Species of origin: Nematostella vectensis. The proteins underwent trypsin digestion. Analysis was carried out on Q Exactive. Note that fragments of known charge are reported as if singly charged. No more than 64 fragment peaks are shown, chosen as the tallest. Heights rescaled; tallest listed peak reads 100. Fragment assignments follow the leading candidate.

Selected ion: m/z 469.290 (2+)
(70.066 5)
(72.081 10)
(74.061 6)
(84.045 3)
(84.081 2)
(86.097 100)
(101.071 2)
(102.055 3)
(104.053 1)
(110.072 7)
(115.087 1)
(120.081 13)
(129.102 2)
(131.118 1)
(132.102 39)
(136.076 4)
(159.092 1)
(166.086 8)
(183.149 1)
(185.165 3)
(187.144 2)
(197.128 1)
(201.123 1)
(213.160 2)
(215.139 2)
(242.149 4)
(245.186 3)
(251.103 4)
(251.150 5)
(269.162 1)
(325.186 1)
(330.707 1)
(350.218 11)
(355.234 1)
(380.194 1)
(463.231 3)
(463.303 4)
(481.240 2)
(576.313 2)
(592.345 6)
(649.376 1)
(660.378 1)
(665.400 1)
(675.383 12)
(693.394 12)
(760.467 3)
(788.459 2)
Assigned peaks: 132.102: y1 | 245.186: y2 | 213.160: b2 | 350.218: b3 | 463.303: b4 | 592.345: b5 | 693.394: b6 | 675.383: b6-H2O | 185.165: a2 | 665.400: a6 | 187.144: internal TL-CO | 197.128: internal TL-H2O | 215.139: internal TL | 251.150: internal IH | 380.194: internal HLE | 481.240: internal HLET | 72.081: imm V | 74.061: imm T | 84.045: imm E-H2O | 86.097: imm L/I | 102.055: imm E | 110.072: imm H
Assignment: VIHLETLL - high
Elemental formula: C44H76N10O12; Theoretical neutral mass: 936.5644 Da; Explained intensity: 77%; Bond coverage: 6 of 7; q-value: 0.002; Stretches of unproven order: V1-I2